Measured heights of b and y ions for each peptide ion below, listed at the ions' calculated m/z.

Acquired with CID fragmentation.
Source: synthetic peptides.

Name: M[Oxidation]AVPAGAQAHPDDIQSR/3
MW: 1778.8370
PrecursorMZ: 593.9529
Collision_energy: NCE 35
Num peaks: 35
175.119 1 y1
219.080 5 b2
252.150 1 y4++
318.148 15 b3
367.177 1 y6++
390.210 1 y3
415.201 1 b4
475.729 1 b10++
484.233 1 y8++
486.238 1 b5
503.294 1 y4
519.752 1 y9++
524.256 1 b11++
543.260 1 b6
581.769 1 b12++
614.297 1 b7
618.321 1 y5
619.300 1 y11++
639.283 1 b13++
647.810 1 y12++
683.329 1 y13++
695.825 1 b14++
731.855 100 y14++
733.348 1 y6
742.355 1 b8
759.854 1 b15++
781.390 6 y15++
803.370 1 b16++
813.392 1 b9
816.908 1 y16++
830.400 1 y7
950.451 1 b10
967.459 1 y8
1038.496 1 y9
1166.555 1 y10

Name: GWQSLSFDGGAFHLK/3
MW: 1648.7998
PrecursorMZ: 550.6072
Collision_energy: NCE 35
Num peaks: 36
199.132 3 y3++
244.108 37 b2
260.197 1 y2
272.666 1 y4++
308.184 1 y5++
336.695 1 y6++
365.206 2 y7++
372.167 7 b3
397.256 1 y3
422.719 2 y8++
459.199 4 b4
496.253 9 y9++
539.769 20 y10++
544.324 1 y4
572.283 3 b5
596.311 7 y11++
615.361 1 y5
639.828 58 y12++
659.315 2 b6
672.383 1 y6
695.812 20 b13++
703.857 100 y13++
729.404 2 y7
752.354 2 b14++
796.896 1 y14++
806.383 1 b7
844.431 1 y8
921.410 1 b8
978.432 1 b9
991.500 1 y9
1035.453 1 b10
1078.532 1 y10
1106.490 1 b11
1191.616 1 y11
1253.559 1 b12
1278.648 1 y12

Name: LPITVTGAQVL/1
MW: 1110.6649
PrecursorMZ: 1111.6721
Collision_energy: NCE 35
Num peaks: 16
324.228 1 b3
359.229 1 y3
425.276 1 b4
430.266 1 y4
487.287 1 y5
524.344 6 b5
588.335 8 y6
625.392 8 b6
682.413 3 b7
687.404 2 y7
753.451 15 b8
788.451 4 y8
881.509 52 b9
901.535 1 y9
980.578 100 b10
998.588 2 y10

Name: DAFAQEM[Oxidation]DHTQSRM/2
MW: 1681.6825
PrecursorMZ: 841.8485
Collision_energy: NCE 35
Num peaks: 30
306.159 3 y2
334.140 7 b3
393.191 13 y3
405.177 7 b4
511.213 1 y8++
521.250 17 y4
531.203 1 b9++
533.235 4 b5
575.734 2 y9++
581.727 1 b10++
622.298 40 y5
639.764 7 y10++
662.278 8 b6
675.282 25 y11++
689.272 2 b12++
748.816 33 y12++
759.357 93 y6
767.323 37 b13++
784.335 100 y13++
874.384 17 y7
924.340 7 b8
1021.419 16 y8
1061.399 16 b9
1150.462 20 y9
1162.447 9 b10
1278.520 8 y10
1290.505 8 b11
1349.557 4 y11
1377.538 2 b12
1496.626 1 y12

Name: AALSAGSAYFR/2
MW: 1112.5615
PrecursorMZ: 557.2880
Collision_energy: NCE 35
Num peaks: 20
175.119 2 y1
256.166 8 b3
322.164 6 y5++
322.187 6 y2
343.198 13 b4
350.674 1 y6++
386.193 7 y7++
414.235 31 b5
429.709 2 y8++
471.256 5 b6
485.251 8 y3
486.251 71 y9++
629.325 3 b8
643.320 13 y5
700.341 100 y6
771.378 45 y7
792.389 4 b9
858.410 44 y8
939.457 3 b10
971.495 4 y9

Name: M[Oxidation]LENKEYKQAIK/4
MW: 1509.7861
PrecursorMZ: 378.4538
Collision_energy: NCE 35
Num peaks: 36
147.113 13 y1
166.121 2 y3++
196.467 1 y5+++
230.150 9 y4++
250.822 3 y6+++
260.197 6 y2
261.127 20 b2
294.197 11 y5++
316.657 4 b5++
331.234 41 y3
336.534 13 y8+++
351.508 54 b8+++
381.179 1 b6++
390.169 12 b3
394.194 3 b9+++
417.563 78 y10+++
417.873 78 b10+++
440.250 32 y7++
455.258 100 y11+++
455.567 100 b11+++
459.293 45 y4
462.710 19 b7++
504.212 14 b4
504.298 14 y8++
526.758 8 b8++
561.319 5 y9++
587.388 4 y5
590.787 2 b9++
625.841 2 y10++
626.306 8 b10++
632.307 2 b5
682.848 1 b11++
750.451 1 y6
761.350 1 b6
879.493 1 y7
924.413 3 b7

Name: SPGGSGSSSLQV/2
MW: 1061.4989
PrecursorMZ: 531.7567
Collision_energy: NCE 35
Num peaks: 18
185.092 2 b2
242.114 32 b3
246.145 39 y2
299.135 7 b4
359.229 12 y3
386.167 24 b5
443.188 8 b6
446.261 11 y4
617.253 18 b8
620.325 3 y6
677.346 5 y7
704.285 58 b9
764.378 5 y8
817.369 100 b10
821.400 2 y9
878.421 1 y10
945.427 72 b11
975.474 1 y11

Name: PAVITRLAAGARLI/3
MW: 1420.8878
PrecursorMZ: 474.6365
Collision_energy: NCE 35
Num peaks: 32
169.097 11 b2
201.147 1 y3++
245.186 1 y2
265.176 1 y5++
268.166 8 b3
300.695 1 y6++
319.703 4 b6++
336.214 1 y7++
376.245 5 b7++
381.250 2 b4
401.287 1 y3
411.763 5 b8++
447.282 8 b9++
470.806 1 y9++
482.297 1 b5
511.311 1 b11++
521.330 16 y10++
529.346 7 y5
577.872 47 y11++
589.362 1 b12++
600.383 8 y6
627.406 100 y12++
638.398 1 b6
645.904 2 b13++
662.925 41 y13++
671.420 3 y7
751.482 1 b7
784.504 1 y8
822.520 1 b8
893.557 1 b9
940.605 1 y9
950.578 1 b10

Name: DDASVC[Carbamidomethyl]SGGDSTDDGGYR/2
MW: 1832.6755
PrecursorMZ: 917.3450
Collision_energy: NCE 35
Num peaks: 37
302.098 4 b3
338.182 2 y2
389.130 6 b4
395.204 3 y3
452.225 18 y4
488.199 8 b5
493.197 1 y9++
550.218 1 y11++
567.252 15 y5
648.229 8 b6
673.749 11 y13++
682.279 16 y6
723.284 9 y14++
735.261 7 b7
766.800 26 y15++
783.327 14 y7
792.283 6 b8
802.318 23 y16++
849.304 4 b9
859.832 3 y17++
870.359 32 y8
964.331 15 b10
985.386 12 y9
1042.407 22 y10
1051.363 5 b11
1099.429 41 y11
1152.411 6 b12
1186.461 60 y12
1267.438 7 b13
1346.491 100 y13
1382.465 10 b14
1439.486 2 b15
1445.560 14 y14
1496.508 2 b16
1532.592 3 y15
1603.629 1 y16
1659.571 3 b17